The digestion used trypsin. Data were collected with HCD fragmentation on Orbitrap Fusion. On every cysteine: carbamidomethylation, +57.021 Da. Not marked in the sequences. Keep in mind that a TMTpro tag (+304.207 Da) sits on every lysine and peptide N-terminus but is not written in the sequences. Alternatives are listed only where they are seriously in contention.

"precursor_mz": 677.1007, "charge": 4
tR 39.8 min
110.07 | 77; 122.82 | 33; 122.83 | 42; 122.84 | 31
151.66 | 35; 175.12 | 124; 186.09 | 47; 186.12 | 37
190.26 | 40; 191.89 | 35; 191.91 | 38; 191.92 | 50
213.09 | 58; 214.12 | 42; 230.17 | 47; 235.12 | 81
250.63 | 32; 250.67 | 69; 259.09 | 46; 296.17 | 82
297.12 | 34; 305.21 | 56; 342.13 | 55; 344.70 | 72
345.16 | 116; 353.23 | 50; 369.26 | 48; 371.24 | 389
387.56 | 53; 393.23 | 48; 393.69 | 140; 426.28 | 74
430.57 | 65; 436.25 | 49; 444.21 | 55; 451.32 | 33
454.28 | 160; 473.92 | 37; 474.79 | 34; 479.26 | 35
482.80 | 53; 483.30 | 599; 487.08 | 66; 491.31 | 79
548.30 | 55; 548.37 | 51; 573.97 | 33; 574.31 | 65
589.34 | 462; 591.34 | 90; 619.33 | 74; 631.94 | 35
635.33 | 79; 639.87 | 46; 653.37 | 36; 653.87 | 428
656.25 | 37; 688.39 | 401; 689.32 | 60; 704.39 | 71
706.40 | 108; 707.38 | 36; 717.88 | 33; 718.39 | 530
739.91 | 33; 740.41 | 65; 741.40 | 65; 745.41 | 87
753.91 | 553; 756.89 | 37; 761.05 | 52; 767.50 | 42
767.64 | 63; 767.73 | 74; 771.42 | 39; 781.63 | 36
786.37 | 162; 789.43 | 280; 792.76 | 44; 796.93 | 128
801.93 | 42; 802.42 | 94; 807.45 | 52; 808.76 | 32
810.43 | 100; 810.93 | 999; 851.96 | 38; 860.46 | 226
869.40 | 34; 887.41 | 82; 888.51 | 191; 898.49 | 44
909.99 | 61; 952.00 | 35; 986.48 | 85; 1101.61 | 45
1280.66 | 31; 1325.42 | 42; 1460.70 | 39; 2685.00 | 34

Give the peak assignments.
immonium H (110.07); y1+ (175.12); int. AN (186.09); y3++ (186.12); int. PD (213.09); int. NV (214.12); int. PH (235.12); int. EE (259.09); y5-H3PO4++ (296.17); whole tag (305.21); int. PDE (342.13); y6-H3PO4++ (344.70); y5++ (345.16); y3-H2O+ (353.23); b1++ (369.26); y3+ (371.24); y6++ (393.69); b2++ (426.28); y7++ (444.21); y4-H3PO4+ (454.28); b3-NH3++ (474.79); b3++ (483.30); b5++ (589.34); y5-H3PO4+ (591.34); b6++ (653.87); int. PDEEAN (656.25); y6-H3PO4+ (688.39); y5+ (689.32); b7++ (718.39); b8++ (753.91); y6+ (786.37); y7-H3PO4+ (789.43); b9-H2O++ (801.93); b9-NH3++ (802.42); b9++ (810.93); b10++ (860.46); y7-H2O+ (869.40); y7+ (887.41); y8-H3PO4+ (888.51); b11++ (909.99); y8+ (986.48); y10-H3PO4+ (1101.61)

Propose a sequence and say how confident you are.
KNNPDEEANVVTPHT(+79.97)PVR (high, 99%)

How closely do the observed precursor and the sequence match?
Since the calculated m/z is 677.1030, the error works out to -3.5 ppm.

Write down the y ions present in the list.
y1, y3, y5, y6, y7 and y8.

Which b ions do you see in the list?
b1, b2, b3, b5, b6, b7, b8, b9, b10 and b11.

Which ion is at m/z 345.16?
The ion y5++ accounts for m/z 345.16: the last 5 residues (HTPVR), charge 2+.